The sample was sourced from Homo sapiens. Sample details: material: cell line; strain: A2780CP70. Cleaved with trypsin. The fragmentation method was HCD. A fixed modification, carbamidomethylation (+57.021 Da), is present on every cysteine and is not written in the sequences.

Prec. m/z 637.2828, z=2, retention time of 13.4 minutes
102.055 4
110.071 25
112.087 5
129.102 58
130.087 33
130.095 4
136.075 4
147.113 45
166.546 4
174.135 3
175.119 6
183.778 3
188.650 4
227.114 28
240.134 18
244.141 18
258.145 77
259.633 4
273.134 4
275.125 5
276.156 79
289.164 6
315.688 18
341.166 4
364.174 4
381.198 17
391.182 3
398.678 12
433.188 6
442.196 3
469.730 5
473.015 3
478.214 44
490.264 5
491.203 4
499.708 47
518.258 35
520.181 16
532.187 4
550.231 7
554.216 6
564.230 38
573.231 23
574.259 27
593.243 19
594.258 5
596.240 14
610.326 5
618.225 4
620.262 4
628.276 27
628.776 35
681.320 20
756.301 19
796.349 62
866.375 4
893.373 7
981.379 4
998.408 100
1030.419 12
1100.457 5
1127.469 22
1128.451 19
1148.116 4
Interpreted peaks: 147.11 y1; 276.16 y2; 391.18 y3; 478.21 y4; 593.24 y5; 756.30 y6; 893.37 y7; 1030.42 y8; 244.14 b2; 381.20 b3; 518.26 b4; 681.32 b5; 341.17 b5^2+; 796.35 b6; 398.68 b6^2+; 442.20 b7^2+; 998.41 b8; 499.71 b8^2+; 564.23 b9^2+; 129.10 y1-18; 130.09 y1-17; 258.15 y2-18; 227.11 b2-17; 364.17 b3-17; 433.19 b7-18^2+; 981.38 b8-17; 490.26 a4; 628.28 prec-18^2+; 628.78 prec-17^2+; 275.13 internal HH; 102.06 imm(E); 110.07 imm(H); 112.09 imm(R-17); 136.08 imm(Y)
Proposed peptide: SRHHYDSDEK (99%)
Mods: none
Precursor mass error: +2.1 ppm
Intensity explained: 78%
Bonds covered: 8 of 9
Protein match: ATP-dependent RNA helicase DDX50 (DDX50, Q9BQ39)
Stretches of unproven order: S1-R2